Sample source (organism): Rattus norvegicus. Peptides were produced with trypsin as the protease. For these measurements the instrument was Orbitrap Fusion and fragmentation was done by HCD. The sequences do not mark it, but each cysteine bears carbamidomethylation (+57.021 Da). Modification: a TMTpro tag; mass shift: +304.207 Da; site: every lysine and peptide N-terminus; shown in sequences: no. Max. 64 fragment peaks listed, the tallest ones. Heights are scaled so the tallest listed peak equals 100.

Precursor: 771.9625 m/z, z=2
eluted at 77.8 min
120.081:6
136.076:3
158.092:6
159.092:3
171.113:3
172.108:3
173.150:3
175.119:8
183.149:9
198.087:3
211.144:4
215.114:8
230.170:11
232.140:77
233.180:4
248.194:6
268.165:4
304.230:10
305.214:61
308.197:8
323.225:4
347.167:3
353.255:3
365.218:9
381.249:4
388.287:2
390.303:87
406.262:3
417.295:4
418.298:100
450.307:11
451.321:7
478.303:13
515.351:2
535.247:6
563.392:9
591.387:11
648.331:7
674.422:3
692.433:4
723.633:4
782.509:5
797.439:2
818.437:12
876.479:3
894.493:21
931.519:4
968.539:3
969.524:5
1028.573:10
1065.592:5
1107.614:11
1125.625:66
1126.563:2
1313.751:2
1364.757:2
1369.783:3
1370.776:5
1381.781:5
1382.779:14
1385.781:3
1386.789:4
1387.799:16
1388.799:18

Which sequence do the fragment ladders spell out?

The neutral mass is 1541.910 Da for the 2+ precursor at m/z 771.9625.

The y ions, taken from the C-terminus, build up from water plus a proton (19.018):
y1 175.119: +156.101 = R
y2 232.140: +57.021 = G
y3 347.167: +115.027 = D
y5 535.247: +188.080 = a gap that fits G + M, or S + T (order open)
y6 648.331: +113.084 = L/I
y8 818.437: +170.106 = a gap that fits A + V, or G + L/I (order open)
y9 931.519: +113.082 = L/I
y10 1028.573: +97.054 = P
y11 1125.625: +97.052 = P
MH+ - last y ion: 417.29 = L/I with the terminal +304.21

b-ion ladder, read starting at the N-terminus, from a single proton (1.007):
b1 418.298: +417.291 = L/I with the terminal +304.21
b2 515.351: +97.053 = P
b 782.509: +267.158 = a gap (residues unknown)

Between the cleavages of b 782.509 and y 818.437, by the precursor mass: 57.02 = G
Between the cleavages of b 782.509 and y 648.331, by the precursor mass: 113.08 = L/I

Together the steps give LPPLGLL<188.080>DGR, with each open stretch written as its mass. L = Leu or Ile.

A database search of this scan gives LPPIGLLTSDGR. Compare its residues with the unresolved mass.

- TS: calculated 188.080, observed 188.080
Calculated mass 1541.910 Da; observed 1541.910 Da.

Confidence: almost certain, 99%
Fragment assignments: 158.092 = y1-NH3, 171.113 = internal IG, 175.119 = y1, 183.149 = internal PI-CO, 211.144 = internal PI, 215.114 = y2-NH3, 232.140 = y2, 268.165 = internal PIG, 305.214 = tag ion, 308.197 = internal PPI, 347.167 = y3, 365.218 = internal PPIG, 381.249 = internal PIGL, 390.303 = a1, 418.298 = b1, 478.303 = internal PPIGL, 515.351 = b2, 535.247 = y5, 591.387 = internal PPIGLL, 648.331 = y6, 782.509 = b5, 818.437 = y8, 931.519 = y9, 1028.573 = y10, 1107.614 = y11-H2O, 1125.625 = y11